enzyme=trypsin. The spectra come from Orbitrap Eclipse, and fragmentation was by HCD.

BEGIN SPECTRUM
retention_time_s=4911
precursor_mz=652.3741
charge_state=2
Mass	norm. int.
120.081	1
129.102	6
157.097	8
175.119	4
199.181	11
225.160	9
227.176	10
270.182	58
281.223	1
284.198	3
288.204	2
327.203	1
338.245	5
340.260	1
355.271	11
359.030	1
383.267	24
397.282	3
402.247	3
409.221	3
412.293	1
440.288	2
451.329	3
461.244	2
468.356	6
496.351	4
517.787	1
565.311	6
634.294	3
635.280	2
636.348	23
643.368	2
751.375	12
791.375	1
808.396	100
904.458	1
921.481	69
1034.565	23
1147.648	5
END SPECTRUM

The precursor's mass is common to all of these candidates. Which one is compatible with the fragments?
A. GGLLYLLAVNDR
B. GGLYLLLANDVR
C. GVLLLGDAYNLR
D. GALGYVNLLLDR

(C)
Totals of matched b and y ions: 1 for A, 1 for B, 16 for C and 1 for D.

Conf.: 0.99
Peak identities:
  129.102 a2
  157.097 b2
  175.119 y1
  199.181 internal-LL-CO
  227.176 internal-LL
  270.182 b3
  284.198 internal-LLG
  288.204 y2
  340.260 internal-LLL
  355.271 a4
  383.267 b4
  397.282 internal-LLLG
  402.247 y3
  461.244 y8^2+
  468.356 a5
  496.351 b5
  517.787 y9^2+
  565.311 y4
  636.348 y5
  643.368 p-H2O^2+
  751.375 y6
  791.375 y7-NH3
  808.396 y7
  904.458 y8-NH3
  921.481 y8
  1034.565 y9
  1147.648 y10